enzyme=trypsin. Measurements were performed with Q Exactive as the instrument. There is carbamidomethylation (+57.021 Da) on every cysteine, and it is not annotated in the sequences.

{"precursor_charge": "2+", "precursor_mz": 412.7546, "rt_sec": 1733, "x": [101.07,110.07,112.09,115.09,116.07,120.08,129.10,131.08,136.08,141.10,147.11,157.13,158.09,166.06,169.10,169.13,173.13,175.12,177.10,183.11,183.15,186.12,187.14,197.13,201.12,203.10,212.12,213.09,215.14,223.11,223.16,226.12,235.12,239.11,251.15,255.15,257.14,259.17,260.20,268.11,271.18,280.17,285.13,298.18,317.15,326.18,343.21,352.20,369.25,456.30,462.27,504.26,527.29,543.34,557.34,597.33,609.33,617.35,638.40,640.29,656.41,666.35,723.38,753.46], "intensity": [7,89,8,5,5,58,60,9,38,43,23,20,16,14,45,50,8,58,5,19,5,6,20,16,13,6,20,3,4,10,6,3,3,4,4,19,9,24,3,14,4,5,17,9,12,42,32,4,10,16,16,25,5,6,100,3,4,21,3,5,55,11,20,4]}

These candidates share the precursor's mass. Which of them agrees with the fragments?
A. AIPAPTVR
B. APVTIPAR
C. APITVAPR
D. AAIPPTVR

B, peptide APVTIPAR.

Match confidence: confident, 99%
Interpreted peaks:
  112.09 imm R-17
  141.10 a_2
  158.09 y_1-17
  169.10 b_2
  175.12 y_1
  280.17 int. PVT-18
  298.18 int. PVT
  326.18 y_3-17
  343.21 y_3
  456.30 y_4
  557.34 y_5
  638.40 y_6-18
  656.41 y_6
  753.46 y_7